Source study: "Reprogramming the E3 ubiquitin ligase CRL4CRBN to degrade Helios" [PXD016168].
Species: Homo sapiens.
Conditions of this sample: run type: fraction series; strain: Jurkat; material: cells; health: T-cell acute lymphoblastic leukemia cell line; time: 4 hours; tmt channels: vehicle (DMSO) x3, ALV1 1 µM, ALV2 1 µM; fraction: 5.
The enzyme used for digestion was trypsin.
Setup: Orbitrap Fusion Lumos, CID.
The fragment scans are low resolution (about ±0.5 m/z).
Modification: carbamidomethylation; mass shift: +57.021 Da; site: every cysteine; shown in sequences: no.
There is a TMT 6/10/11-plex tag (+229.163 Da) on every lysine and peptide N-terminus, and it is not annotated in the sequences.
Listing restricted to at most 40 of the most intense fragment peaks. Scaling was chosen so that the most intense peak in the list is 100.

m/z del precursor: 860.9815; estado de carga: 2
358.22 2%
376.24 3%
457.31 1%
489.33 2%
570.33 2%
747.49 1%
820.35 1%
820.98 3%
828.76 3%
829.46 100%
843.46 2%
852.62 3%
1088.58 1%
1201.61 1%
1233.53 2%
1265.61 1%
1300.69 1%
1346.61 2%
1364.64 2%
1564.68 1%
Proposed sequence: QVLM[+15.9949]QEEEIK
Certainty: 90%
Formula: C69[13C]8H131N15[15N]2O24S; Precursor mass error: +0.1 ppm; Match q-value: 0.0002; Protein: Pericentrin (PCNT, O95613); Protein's organism: Homo sapiens; Neutral mass: 1719.948 Da
Fragment annotation:
358.22 2% (?)
376.24 3% (y1+)
457.31 1% (b2+)
489.33 2% (y2+)
570.33 2% (b3+)
747.49 1% (y4+)
820.35 1% (?)
820.98 3% (?)
828.76 3% (?)
829.46 100% (?)
843.46 2% (?)
852.62 3% (?)
1088.58 1% (?)
1201.61 1% (?)
1233.53 2% (?)
1265.61 1% (?)
1300.69 1% (?)
1346.61 2% (y9-NH3+)
1364.64 2% (?)
1564.68 1% (?)